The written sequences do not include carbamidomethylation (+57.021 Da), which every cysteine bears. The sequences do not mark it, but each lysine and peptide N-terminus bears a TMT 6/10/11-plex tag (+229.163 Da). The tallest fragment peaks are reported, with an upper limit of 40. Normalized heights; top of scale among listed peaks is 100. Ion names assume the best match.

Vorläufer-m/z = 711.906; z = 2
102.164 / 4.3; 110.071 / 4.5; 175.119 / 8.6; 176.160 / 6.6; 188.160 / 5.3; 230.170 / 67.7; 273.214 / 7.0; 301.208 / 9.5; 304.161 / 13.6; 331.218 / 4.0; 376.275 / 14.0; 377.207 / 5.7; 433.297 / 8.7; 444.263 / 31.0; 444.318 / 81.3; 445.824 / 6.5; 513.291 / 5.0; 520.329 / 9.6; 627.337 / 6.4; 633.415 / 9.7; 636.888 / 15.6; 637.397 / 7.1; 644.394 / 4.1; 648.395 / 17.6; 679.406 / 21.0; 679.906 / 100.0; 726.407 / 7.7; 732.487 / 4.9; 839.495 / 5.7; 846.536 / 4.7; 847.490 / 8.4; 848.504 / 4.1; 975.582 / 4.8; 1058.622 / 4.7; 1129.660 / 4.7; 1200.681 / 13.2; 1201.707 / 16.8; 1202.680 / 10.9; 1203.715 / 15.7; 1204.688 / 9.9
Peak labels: 376.275 (y1), 433.297 (y2), 520.329 (y3), 633.415 (y4), 732.487 (y5), 846.536 (y6), 975.582 (y7), 301.208 (b1), 513.291 (b3-CH4SO), 273.214 (a1), 679.906 (parent-CH4SO²⁺), 230.170 (intact tag)
Candidate sequences:
1) AM(ox)ENVLSGK, 0.90
Modified residues: oxidation on M2 | Theoretical neutral mass: 1421.7954 Da | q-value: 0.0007 | Protein match: NADH dehydrogenase [ubiquinone] 1 alpha subcomplex subunit 2 (Ndufa2, D3ZS58) | Taxon: Rattus norvegicus | Precursor neutral mass: 1421.797 Da | Order taken from the database: none

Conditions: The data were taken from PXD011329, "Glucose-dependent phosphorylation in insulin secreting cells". The sample comes from Rattus norvegicus. Experimental condition: strain: INS-1E; material: cell lysate; medium: Krebs-Ringer bicarbonate HEPES buffer; multiplexed conditions: high glucose 16.7 mM and low glucose 2.5 mM at 5, 30 and 60 min. The sample was digested using trypsin. Instrument = LTQ Orbitrap Elite.